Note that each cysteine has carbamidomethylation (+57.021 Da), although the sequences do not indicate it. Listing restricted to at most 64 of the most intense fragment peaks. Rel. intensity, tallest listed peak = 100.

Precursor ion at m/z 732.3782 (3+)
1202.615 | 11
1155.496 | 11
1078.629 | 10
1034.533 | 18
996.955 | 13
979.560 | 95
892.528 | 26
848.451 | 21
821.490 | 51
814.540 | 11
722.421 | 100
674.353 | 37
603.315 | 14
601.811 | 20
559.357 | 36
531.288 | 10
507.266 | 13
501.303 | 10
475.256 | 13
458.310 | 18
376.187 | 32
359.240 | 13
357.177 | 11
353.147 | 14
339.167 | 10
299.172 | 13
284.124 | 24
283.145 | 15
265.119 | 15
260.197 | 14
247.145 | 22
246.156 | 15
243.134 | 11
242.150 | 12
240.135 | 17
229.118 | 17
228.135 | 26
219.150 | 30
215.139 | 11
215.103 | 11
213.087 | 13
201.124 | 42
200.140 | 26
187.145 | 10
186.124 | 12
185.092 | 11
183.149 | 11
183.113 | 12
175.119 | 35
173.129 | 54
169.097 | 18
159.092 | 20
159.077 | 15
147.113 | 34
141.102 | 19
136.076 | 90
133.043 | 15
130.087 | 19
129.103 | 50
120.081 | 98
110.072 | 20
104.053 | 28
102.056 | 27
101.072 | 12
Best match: FVEVQAPADCVSAVYTVLAR
Probability correct: 0.99
Chemical formula: C98H155N25O30S | Calculated mass: 2194.1092 Da | Precursor error: +1.6 ppm | Cleavages seen: 15 of 19 | From protein: 116 kDa U5 small nuclear ribonucleoprotein component (EFTUD2, Q15029) | Position in protein: 833-852 | Measured neutral mass: 2194.113 Da | Order not fixed by the main ion series: F1-V2, P7-C10
Peak annotations:
1202.615 | 11 [?]
1155.496 | 11 [?]
1078.629 | 10 [y10]
1034.533 | 18 [?]
996.955 | 13 [?]
979.560 | 95 [y9]
892.528 | 26 [y8]
848.451 | 21 [?]
821.490 | 51 [y7]
814.540 | 11 [?]
722.421 | 100 [y6]
674.353 | 37 [b6]
603.315 | 14 [b5]
601.811 | 20 [?]
559.357 | 36 [y5]
531.288 | 10 [?]
507.266 | 13 [?]
501.303 | 10 [?]
475.256 | 13 [b4]
458.310 | 18 [y4]
376.187 | 32 [b3]
359.240 | 13 [y3]
357.177 | 11 [int(EVQ)]
353.147 | 14 [?]
339.167 | 10 [int(EVQ-H2O)]
299.172 | 13 [int(VQA)]
284.124 | 24 [int(PAD)]
283.145 | 15 [?]
265.119 | 15 [int(YT)]
260.197 | 14 [?]
247.145 | 22 [b2]
246.156 | 15 [y2]
243.134 | 11 [?]
242.150 | 12 [?]
240.135 | 17 [int(APA)]
229.118 | 17 [int(VE)]
228.135 | 26 [int(VQ)]
219.150 | 30 [a2]
215.139 | 11 [?]
215.103 | 11 [?]
213.087 | 13 [?]
201.124 | 42 [int(TV)]
200.140 | 26 [int(VQ-CO)]
187.145 | 10 [?]
186.124 | 12 [?]
185.092 | 11 [?]
183.149 | 11 [?]
183.113 | 12 [int(TV-H2O)]
175.119 | 35 [y1]
173.129 | 54 [int(TV-CO)]
169.097 | 18 [int(AP)]
159.092 | 20 [?]
159.077 | 15 [int(SA)]
147.113 | 34 [?]
141.102 | 19 [int(AP-CO)]
136.076 | 90 [immonium Y]
133.043 | 15 [immonium C(cam)]
130.087 | 19 [?]
129.103 | 50 [?]
120.081 | 98 [immonium F]
110.072 | 20 [?]
104.053 | 28 [?]
102.056 | 27 [immonium E]
101.072 | 12 [immonium Q]

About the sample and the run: The sample was obtained from Homo sapiens. Conditions of this sample: material: kidney tissue; method: LC-MS/MS, Q Exactive HF. Fragmentation type: HCD.